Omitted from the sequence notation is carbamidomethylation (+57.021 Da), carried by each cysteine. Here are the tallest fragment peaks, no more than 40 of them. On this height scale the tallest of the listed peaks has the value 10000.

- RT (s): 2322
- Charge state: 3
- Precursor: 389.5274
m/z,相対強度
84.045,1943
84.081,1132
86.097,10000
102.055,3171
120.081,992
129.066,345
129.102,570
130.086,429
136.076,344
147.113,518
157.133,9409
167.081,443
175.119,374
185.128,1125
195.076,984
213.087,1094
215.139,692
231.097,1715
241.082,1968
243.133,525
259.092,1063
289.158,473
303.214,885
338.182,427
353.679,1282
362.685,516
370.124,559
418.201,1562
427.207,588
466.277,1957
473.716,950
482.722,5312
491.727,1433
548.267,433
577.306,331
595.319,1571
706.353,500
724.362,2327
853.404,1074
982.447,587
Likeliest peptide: AIEEEEYRK, 99%
Mods: none | Elemental formula: C50H79N13O19 | Monoisotopic mass: 1165.5615 Da | Precursor mass error: -1.0 ppm | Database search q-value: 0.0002 | Observed mass: 1165.560 Da | Order taken from the database: none
Fragment assignments: 84.045 imm(E-18); 84.081 imm(K-17); 86.097 imm(L/I); 102.055 imm(E); 129.102 y1-18; 130.086 y1-17; 136.076 imm(Y); 147.113 y1; 157.133 a2; 185.128 b2; 215.139 internal IE-28; 231.097 internal EE-28; 241.082 internal EE-18; 243.133 internal IE; 259.092 internal EE; 289.158 y4-18(2+); 303.214 y2; 353.679 y5-18(2+); 362.685 y5(2+); 418.201 y6-18(2+); 427.207 y6(2+); 466.277 y3; 482.722 y7-18(2+); 491.727 y7(2+); 548.267 y8(2+); 577.306 y4-18; 595.319 y4; 706.353 y5-18; 724.362 y5; 853.404 y6; 982.447 y7

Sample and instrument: Source organism: Nicotiana benthamiana. Digestion enzyme: trypsin. Instrument used: Q Exactive.